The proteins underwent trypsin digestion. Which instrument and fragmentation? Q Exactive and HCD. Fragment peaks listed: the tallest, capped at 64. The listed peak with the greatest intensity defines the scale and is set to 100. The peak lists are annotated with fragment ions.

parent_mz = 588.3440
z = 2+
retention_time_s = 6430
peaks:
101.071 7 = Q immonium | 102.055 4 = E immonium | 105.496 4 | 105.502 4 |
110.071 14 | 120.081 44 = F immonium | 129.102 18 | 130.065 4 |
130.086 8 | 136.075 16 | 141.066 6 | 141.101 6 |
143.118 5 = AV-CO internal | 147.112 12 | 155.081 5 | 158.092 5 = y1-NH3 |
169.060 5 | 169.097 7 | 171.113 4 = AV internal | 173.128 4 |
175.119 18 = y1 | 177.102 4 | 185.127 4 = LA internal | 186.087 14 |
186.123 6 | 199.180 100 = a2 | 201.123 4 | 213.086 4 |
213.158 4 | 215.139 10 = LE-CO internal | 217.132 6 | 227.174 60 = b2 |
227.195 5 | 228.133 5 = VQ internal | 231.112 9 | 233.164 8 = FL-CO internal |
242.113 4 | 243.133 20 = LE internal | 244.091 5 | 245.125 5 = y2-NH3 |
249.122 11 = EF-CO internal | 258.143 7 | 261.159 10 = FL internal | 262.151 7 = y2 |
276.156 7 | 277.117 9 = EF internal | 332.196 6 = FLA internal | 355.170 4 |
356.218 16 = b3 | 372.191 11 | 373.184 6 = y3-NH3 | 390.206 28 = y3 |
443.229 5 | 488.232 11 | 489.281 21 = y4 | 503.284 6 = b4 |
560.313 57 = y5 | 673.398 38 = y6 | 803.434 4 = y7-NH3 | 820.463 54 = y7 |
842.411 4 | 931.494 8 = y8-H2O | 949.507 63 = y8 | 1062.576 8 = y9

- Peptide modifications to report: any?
  Negative.

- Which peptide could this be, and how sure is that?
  {"ILEFLAVQSR": "99%"}

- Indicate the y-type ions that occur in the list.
  y1, y2, y3, y4, y5, y6, y7, y8 and y9.

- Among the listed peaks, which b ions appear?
  b2, b3 and b4.